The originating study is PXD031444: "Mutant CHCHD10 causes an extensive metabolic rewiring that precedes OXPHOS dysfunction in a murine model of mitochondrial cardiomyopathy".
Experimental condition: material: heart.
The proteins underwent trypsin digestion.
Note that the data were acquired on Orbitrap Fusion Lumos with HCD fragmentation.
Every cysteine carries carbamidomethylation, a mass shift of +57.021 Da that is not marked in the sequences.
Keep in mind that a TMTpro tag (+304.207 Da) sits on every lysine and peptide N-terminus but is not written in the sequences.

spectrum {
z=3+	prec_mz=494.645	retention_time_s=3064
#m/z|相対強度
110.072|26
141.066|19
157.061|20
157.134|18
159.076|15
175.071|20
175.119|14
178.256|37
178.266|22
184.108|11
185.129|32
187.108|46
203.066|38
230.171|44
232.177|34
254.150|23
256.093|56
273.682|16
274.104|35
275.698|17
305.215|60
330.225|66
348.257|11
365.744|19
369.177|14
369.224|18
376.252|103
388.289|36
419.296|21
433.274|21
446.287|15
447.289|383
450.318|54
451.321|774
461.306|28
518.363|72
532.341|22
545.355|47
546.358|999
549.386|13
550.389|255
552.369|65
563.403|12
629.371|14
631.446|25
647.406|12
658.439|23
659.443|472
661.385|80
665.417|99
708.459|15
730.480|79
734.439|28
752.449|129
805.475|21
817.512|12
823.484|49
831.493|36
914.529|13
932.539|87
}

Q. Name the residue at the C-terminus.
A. K = lysine.

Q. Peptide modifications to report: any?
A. No, none to report.

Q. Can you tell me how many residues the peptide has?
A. 9 residues in total.

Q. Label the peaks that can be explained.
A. internal-AS-H2O at 141.066, internal-LA-CO at 157.134, internal-AS at 159.076, internal-SD-CO at 175.071, internal-LA at 185.129, internal-SD at 203.066, internal-ASD-H2O at 256.093, internal-ASD at 274.104, y2^2+ at 275.698, whole tag at 305.215, a1 at 348.257, b1 at 376.252, a2 at 419.296, b2 at 447.289, y1 at 451.321, a3 at 518.363, b3 at 546.358, y2 at 550.389, a4 at 631.446, y3-H2O at 647.406, b4 at 659.443, y3 at 665.417, b5 at 730.480, y4-H2O at 734.439, y4 at 752.449, y5-H2O at 805.475, b6 at 817.512, y5 at 823.484, b7-H2O at 914.529, b7 at 932.539

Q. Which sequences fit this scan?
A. AAVLASDVK, 0.99

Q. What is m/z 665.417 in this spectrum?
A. m/z 665.417 is due to y3, that is, the last 3 residues (DVK), charge 1+.

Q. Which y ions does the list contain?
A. y1, y2, y3, y4 and y5.

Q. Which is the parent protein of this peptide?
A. Nebulette (Nebl, B7ZCI2), residues 260 to 268.